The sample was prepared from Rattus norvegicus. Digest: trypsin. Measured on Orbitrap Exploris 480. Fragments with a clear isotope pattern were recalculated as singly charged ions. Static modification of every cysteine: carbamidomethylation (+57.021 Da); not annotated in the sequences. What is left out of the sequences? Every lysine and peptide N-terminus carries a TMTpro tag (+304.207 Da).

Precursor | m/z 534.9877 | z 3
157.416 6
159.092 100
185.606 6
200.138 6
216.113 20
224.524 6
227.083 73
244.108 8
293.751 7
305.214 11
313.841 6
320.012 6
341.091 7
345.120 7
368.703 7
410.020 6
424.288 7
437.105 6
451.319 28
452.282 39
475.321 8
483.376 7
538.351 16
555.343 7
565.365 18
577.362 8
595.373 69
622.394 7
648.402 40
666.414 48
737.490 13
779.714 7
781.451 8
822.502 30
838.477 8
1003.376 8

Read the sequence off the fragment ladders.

The precursor is at m/z 534.9877, its charge is 3+, and its neutral mass is 1601.941 Da.

The y series is read from the C-terminus and starts from water plus a proton (19.018):
y1 451.319: +432.301 = K(+304.21)
y2 538.351: +87.032 = S
y3 595.373: +57.022 = G
y4 781.451: +186.078 = W
y5 838.477: +57.026 = G
How far from the last y ion to MH+? 764.47 = a gap that this step does not resolve

b ladder, read from the N-terminal end, beginning with a proton (1.007):
b1 452.282: +451.275 = F with the terminal +304.21
b2 565.365: +113.083 = L/I
b3 666.414: +101.049 = T
b 822.502: +156.088 = possibly R, or G + V (order not shown)

b 666.414 plus y 838.477 differs from the neutral mass plus two protons by 99.06 = V

The matching peptide is FITVGWGSK; 1601.943 Da is its calculated mass. The masses do not tell L from I, so that choice is not read from the ladders.

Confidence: high, 99%
Explained peaks:
159.092: immonium W
595.373: y_3
666.414: b_3
648.402: b_3-H2O
452.282: b_1
822.502: b_5
451.319: y_1
216.113: internal GW-CO
565.365: b_2
538.351: y_2
305.214: tag ion
838.477: y_5
577.362: y_3-H2O
781.451: y_4
244.108: internal GW
424.288: a_1